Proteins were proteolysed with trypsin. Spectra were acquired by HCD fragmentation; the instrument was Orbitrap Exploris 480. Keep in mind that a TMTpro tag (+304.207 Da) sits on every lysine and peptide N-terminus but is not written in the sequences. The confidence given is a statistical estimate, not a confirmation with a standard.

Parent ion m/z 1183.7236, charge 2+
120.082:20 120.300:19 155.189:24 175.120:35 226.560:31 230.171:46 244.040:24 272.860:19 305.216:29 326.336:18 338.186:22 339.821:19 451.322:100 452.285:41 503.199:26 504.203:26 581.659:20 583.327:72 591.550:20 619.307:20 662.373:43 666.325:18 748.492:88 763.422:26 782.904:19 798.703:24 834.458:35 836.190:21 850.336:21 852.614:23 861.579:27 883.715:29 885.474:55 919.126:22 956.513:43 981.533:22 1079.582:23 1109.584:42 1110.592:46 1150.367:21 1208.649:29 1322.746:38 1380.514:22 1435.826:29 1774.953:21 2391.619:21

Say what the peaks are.
120.082 → imm(F)
305.216 → cleaved tag
451.322 → y1
662.373 → b3
748.492 → y4
763.422 → b4
834.458 → b5
861.579 → y5
981.533 → b6
1109.584 → b7
1110.592 → b7 isotope
1208.649 → b8

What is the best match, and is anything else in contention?
LEDTAFQVLLALPLSK, 0.99

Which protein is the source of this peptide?
Leucine-rich PPR motif-containing protein, mitochondrial (Lrpprc, Q6PB66), residues 349 to 364.